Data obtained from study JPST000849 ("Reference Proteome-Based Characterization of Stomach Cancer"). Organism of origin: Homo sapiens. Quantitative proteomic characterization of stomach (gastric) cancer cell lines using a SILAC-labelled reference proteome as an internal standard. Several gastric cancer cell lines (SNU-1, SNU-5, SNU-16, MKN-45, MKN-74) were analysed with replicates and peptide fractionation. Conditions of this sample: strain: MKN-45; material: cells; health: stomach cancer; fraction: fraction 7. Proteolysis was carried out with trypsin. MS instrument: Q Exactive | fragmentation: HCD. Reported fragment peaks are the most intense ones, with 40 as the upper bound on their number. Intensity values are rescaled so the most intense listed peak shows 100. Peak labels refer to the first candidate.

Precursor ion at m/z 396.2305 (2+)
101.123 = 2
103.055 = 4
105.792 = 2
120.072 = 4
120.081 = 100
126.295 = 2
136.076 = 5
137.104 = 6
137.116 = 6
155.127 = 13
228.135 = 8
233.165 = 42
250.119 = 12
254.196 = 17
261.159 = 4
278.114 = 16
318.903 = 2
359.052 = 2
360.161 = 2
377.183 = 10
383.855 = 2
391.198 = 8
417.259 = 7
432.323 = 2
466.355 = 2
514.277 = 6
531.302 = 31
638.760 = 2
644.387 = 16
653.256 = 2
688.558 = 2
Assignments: 120.081 (imm F), 233.165 (a2), 261.159 (b2), 417.259 (b3), 514.277 (b5-NH3), 531.302 (b5), 644.387 (y6)
What it could be:
1. FIRGGNK [fairly confident, 85%]
2. anything else [doubtful, 15%]
Elemental formula: C35H58N12O9
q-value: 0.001
Source protein: T-complex protein 1 subunit epsilon (CCT5, P48643)
Observed mass: 790.446 Da
Order not fixed by the main ion series: N6-K7